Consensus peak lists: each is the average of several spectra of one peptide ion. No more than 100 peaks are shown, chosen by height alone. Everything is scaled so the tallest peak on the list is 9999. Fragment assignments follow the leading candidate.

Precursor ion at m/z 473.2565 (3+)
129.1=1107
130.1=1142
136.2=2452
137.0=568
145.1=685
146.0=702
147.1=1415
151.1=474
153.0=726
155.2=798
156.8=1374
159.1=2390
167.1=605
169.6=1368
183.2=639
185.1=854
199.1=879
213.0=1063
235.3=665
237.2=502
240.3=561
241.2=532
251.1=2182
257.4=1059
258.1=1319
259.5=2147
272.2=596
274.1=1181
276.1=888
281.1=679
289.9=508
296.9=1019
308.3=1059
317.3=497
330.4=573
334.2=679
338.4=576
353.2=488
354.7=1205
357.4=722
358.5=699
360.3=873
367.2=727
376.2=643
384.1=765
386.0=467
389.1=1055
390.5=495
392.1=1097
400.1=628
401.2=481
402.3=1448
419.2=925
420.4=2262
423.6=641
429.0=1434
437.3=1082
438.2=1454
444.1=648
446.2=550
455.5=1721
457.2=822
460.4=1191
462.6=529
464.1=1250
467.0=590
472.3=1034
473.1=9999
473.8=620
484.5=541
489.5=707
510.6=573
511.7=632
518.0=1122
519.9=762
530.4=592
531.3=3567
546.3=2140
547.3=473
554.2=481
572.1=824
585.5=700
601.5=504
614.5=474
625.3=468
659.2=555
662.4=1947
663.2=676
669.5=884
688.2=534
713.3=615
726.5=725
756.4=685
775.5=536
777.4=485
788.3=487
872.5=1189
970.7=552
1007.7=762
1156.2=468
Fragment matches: 129.1 [y1-H2O], 136.2 [imm Y], 147.1 [y1], 159.1 [imm W], 276.1 [y2], 389.1 [y3], 460.4 [y4], 531.3 [y5], 546.3 [b4], 547.3 [b4+i], 572.1 [b10^2], 662.4 [y6], 663.2 [y6+i], 756.4 [b6], 775.5 [y7], 872.5 [y8]
ID: YVWPPLMAAIEK (very high, 99%)
Modifications: none | Chemical formula: C69H104N14O16S | Calculated monoisotopic mass: 1416.7475 Da | Share of listed intensity explained: 22% | Bond coverage: 8 of 11 | Protein's organism: Escherichia coli

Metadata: Sample organism: Escherichia coli. Precursor fragmentation: HCD. Expect fragment mass errors of up to 0.5 m/z.